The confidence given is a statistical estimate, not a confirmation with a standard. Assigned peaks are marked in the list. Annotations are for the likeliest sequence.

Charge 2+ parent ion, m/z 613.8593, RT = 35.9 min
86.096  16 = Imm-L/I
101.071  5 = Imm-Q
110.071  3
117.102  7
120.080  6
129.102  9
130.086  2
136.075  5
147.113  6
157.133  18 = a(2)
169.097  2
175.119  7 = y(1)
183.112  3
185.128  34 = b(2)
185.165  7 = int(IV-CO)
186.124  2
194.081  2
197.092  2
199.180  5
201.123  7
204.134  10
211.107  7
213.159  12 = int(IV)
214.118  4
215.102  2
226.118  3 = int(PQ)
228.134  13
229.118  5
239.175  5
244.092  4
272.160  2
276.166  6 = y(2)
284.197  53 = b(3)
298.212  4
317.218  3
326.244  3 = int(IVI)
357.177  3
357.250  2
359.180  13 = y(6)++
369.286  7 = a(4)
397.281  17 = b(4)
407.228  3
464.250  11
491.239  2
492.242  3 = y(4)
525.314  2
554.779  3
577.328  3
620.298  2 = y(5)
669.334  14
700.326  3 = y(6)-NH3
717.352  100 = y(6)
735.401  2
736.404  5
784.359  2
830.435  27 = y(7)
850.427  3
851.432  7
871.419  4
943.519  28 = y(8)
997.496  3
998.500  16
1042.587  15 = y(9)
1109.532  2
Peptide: AIVIIPQSETR (high, 99%)
Mods: none
Elemental formula: C54H95N15O17
Calculated mass: 1225.7030 Da
Stretches of unproven order: A1-I2, S8-E9

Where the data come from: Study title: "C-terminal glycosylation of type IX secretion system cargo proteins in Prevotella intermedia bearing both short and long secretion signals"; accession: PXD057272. Sample: Prevotella intermedia ATCC 25611 = DSM 20706. The sample: strain: ATCC 25611; medium: brain-heart infusion and tryptic soy broth with hemin, vitamin K and cysteine; time: 24 h growth. Peptides were generated by digestion with trypsin. MS used: Orbitrap Fusion Lumos.